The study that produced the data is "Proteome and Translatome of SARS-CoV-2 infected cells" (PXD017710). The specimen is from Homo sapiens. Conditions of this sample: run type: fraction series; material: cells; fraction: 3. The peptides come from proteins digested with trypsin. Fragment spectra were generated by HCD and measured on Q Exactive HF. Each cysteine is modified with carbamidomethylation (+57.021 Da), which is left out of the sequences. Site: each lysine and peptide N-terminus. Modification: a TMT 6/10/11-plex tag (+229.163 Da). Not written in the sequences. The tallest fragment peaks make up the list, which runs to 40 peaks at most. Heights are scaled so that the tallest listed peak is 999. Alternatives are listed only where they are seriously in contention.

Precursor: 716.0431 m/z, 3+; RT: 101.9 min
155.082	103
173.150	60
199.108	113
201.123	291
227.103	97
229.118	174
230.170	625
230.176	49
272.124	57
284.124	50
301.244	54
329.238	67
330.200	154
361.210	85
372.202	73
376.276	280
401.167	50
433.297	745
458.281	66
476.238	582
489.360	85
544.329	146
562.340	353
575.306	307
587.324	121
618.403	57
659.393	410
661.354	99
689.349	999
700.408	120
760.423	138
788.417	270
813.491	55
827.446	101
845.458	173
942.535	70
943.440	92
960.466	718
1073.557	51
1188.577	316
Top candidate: MDVNVGDIDIEGPEGK
Conf.: very high
Could also be: none
Modifications: only the fixed ones
Mass error: +2.1 ppm
Explained intensity: 90%
Backbone bonds with an ion: 13 of 15
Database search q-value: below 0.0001
Precursor neutral mass: 2145.107 Da
Annotation: 376.276 = y1, 433.297 = y2, 562.340 = y3, 659.393 = y4, 330.200 = y4(2+), 845.458 = y6, 361.210 = b1, 476.238 = b2, 575.306 = b3, 689.349 = b4, 788.417 = b5, 960.466 = b7, 1073.557 = b8, 1188.577 = b9, 544.329 = y3-18, 827.446 = y6-18, 943.440 = b7-17, 661.354 = a4, 760.423 = a5, 155.082 = internal GP, 199.108 = internal PE-28, 201.123 = internal DI-28, 227.103 = internal PE, 229.118 = internal DI, 272.124 = internal VGD, 284.124 = internal EGP, 401.167 = internal GDID, 230.170 = cleaved tag